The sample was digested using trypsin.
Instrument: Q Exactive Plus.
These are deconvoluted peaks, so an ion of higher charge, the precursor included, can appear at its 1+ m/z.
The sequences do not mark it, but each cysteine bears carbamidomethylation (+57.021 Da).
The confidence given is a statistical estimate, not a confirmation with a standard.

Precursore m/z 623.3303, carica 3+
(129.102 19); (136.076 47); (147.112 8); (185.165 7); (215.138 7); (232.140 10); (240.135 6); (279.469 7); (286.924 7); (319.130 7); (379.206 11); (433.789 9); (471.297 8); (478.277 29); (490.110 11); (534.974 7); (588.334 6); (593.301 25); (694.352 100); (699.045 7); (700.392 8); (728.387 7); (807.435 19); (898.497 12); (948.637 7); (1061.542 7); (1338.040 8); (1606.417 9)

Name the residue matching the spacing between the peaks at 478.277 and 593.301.
Gap: 115.024 | Match: aspartate (D) | Residue mass: 115.027

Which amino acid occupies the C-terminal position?
R (arginine).

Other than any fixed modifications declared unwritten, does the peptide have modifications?
No modification to report.

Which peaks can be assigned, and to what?
232.14	y2
379.21	y3
478.28	y4
593.30	y5
694.35	y6
807.44	y7
728.39	b6
898.50	b8
1061.54	b9
185.17	a2
700.39	a6
215.14	int. IT
136.08	Y immonium

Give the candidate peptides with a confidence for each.
VIKEEEIGYITDVFGR (almost certain)

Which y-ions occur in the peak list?
y2, y3, y4, y5, y6 and y7.

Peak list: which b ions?
b6, b8 and b9.

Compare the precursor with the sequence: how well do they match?
m/z (calc) = 623.3315; error = -2.0 ppm.